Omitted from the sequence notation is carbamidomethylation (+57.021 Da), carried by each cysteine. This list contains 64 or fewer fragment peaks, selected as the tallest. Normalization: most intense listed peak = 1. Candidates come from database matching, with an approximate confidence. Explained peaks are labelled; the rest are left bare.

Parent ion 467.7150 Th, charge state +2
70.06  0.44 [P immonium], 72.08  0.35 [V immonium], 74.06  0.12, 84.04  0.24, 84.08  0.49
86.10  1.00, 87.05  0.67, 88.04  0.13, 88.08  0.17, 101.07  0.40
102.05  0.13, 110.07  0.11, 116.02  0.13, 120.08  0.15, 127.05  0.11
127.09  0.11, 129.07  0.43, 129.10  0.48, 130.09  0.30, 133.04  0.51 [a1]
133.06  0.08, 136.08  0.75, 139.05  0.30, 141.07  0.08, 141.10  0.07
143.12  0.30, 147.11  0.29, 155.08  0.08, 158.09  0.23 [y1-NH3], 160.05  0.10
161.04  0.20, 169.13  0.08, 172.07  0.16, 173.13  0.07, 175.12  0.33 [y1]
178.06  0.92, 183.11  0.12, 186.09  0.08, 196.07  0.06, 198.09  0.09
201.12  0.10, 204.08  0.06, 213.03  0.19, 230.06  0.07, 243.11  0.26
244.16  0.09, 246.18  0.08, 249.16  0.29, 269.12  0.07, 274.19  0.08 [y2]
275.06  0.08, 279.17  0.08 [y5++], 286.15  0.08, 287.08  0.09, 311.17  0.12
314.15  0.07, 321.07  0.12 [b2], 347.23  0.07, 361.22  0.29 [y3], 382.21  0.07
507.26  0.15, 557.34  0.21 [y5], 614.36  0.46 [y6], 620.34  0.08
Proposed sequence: CCGPVSVR - 0.98
PTMs: only the fixed ones | Molecular formula: C36H63N13O12S2 | Monoisotopic mass: 933.4161 Da | Matched intensity: 22% | Bonds covered: 5 of 7 | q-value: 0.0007 | Neutral mass: 933.415 Da | Peptide ends: one end was not made by the enzyme | Order taken from the database: P4-V5

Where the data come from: Enzyme used for proteolysis: trypsin. Note that fragmentation was by HCD.